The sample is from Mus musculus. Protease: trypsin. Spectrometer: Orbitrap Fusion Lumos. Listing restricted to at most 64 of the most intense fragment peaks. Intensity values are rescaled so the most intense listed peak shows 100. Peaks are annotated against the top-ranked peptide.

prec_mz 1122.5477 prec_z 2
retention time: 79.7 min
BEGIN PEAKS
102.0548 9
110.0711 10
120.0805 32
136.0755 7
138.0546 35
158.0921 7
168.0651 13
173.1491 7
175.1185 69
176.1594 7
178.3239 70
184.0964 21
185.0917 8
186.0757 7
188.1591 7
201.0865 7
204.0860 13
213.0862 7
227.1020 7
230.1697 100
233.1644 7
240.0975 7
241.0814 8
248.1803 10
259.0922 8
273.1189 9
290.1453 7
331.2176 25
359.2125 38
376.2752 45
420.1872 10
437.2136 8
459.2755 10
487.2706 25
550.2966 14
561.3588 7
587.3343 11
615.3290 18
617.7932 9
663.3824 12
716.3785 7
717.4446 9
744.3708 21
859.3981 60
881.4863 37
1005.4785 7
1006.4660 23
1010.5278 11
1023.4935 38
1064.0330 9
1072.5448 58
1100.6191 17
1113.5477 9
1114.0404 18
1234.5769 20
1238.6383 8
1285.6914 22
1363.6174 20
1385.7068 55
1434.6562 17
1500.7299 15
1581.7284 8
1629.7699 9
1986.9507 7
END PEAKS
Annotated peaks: y1 +R 175.1185 | y2 +D 290.1453 | y3 +F 437.2136 | y4 +L 550.2966 | y5 +L 663.3824 | y7 +AF 881.4863 | y8 +E 1010.5278 | y9 +K(succ) 1238.6383 | y10 +F 1385.7068 | y11 +D 1500.7299 | y12 +E 1629.7699 | b1 +(tmt)-E 359.2125 | b2 +Q 487.2706 | b3 +Q 615.3290 | b4 +E 744.3708 | b5 +D 859.3981 | b6 +F 1006.4660 | b7 +K(succ) 1234.5769 | b7 2+ 617.7932 | b8 +E 1363.6174 | b9 +A 1434.6562 | b10 +F 1581.7284 | y1-NH3 158.0921 | y2-NH3 273.1189 | y3-NH3 420.1872 | a1 331.2176 | a2 459.2755 | a3 587.3343 | a4 716.3785 | prec-H2O 2+ 1113.5477 | prec-NH3 2+ 1114.0404 | internal EA 201.0865 | imm(E) 102.0548 | imm(F) 120.0805 | whole tag 230.1697
Peptide call: (tmt)-EQQEDFK(succ)EAFLLFDR (probable, 90%)
Modified residues: a TMT 6/10/11-plex tag on the N-terminus and succinylation on K7 | Formula: C99[13C]4H151N22[15N]O33 | Error: -6.3 ppm | Protein match: Myosin light chain 1/3, skeletal muscle isoform (Myl1, P05977) | Location: 44-58 | Organism: Mus musculus | Precursor neutral mass: 2243.081 Da | Residues the ladder does not order: none